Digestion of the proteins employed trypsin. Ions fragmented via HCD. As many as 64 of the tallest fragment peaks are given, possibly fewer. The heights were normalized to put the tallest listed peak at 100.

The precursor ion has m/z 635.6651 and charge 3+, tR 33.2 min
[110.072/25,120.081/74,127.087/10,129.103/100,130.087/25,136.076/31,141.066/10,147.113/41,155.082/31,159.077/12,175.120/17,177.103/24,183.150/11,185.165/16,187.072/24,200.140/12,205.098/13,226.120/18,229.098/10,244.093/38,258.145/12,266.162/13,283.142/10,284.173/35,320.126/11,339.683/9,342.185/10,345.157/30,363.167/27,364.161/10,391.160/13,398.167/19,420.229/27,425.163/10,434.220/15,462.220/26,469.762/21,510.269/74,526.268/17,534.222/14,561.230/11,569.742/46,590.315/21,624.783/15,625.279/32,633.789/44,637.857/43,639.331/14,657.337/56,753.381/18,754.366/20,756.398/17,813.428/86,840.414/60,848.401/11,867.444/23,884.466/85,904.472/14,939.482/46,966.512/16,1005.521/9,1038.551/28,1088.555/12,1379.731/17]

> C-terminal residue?
Lysine, i.e. K.

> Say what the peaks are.
* 147.113 = y1 +K
* 462.220 = y4 +GEE
* 590.315 = y5 +K
* 753.381 = y6 +Y
* 840.414 = y7 +S
* 939.482 = y8 +V
* 1038.551 = y9 +V
* 1379.731 = y12 +PMI
* 904.472 = y17^2
* 155.082 = b2 +PG
* 226.120 = b3 +A
* 283.142 = b4 +G
* 398.167 = b5 +D
* 526.268 = b6 +K
* 754.366 = b8 +PM
* 867.444 = b9 +I
* 434.220 = b9^2
* 966.512 = b10 +V
* 129.103 = y1-18
* 130.087 = y1-17
* 258.145 = y2-18
* 127.087 = a2
* 244.093 = AGD internal
* 342.185 = PMI internal
* 136.076 = Y immonium

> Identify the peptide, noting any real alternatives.
PGAGDKPMIVVSYKGEEK
Confidence: 99%

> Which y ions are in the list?
y1, y4, y5, y6, y7, y8, y9, y12 and y17.

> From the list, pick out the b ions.
b2, b3, b4, b5, b6, b8, b9 and b10.

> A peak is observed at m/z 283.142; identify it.
m/z 283.142 = b4; the first 4 residues (PGAG), charge 1+.